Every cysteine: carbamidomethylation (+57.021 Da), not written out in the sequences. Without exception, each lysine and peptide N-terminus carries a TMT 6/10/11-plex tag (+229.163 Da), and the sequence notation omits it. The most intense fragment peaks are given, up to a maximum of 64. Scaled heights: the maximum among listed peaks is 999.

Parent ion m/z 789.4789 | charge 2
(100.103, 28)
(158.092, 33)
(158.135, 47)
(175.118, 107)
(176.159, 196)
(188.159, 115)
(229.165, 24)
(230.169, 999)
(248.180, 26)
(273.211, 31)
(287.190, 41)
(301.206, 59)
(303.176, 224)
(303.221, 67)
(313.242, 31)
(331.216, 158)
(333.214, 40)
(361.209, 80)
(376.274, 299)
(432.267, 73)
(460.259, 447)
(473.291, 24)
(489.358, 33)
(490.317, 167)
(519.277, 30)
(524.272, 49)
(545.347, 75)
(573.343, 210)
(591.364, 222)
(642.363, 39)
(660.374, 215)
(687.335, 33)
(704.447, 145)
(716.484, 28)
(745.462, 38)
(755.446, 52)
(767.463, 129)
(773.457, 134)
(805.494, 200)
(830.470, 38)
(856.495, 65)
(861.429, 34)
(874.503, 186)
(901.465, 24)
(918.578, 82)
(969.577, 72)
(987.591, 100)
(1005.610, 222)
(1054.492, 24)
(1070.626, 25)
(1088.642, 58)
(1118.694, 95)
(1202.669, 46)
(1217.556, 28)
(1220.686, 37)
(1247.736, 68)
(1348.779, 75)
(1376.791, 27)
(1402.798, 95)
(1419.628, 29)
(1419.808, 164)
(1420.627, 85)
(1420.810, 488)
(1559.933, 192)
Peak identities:
* 376.274 = y1
* 490.317 = y2
* 591.364 = y3
* 704.447 = y4
* 805.494 = y5
* 918.578 = y6
* 1005.610 = y7
* 1118.694 = y8
* 1247.736 = y9
* 331.216 = b1
* 460.259 = b2
* 573.343 = b3
* 660.374 = b4
* 773.457 = b5
* 874.503 = b6
* 987.591 = b7
* 1088.642 = b8
* 1202.669 = b9
* 473.291 = y2-17
* 642.363 = b4-18
* 755.446 = b5-18
* 856.495 = b6-18
* 969.577 = b7-18
* 1070.626 = b8-18
* 303.221 = a1
* 432.267 = a2
* 545.347 = a3
* 745.462 = a5
* 230.169 = intact tag
Top candidate: TEISLTLTNK
ID confidence: confident, 99%
Mass error: -0.6 ppm
Share of listed intensity explained: 63%
Cleavages seen: 9 of 9
Protein: Ras-GAP domain-containing protein (NEMVEDRAFT_v1g218988, A7SXE3)
Species: Nematostella vectensis

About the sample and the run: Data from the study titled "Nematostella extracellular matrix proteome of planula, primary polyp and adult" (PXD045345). The sample is from Nematostella vectensis. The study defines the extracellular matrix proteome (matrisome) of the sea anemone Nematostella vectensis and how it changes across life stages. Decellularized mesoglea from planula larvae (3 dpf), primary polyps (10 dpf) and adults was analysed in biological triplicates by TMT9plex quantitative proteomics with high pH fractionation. Conditions of this sample: material: decellularized mesoglea (extracellular matrix). Proteins were digested with trypsin. Instrument | Q Exactive.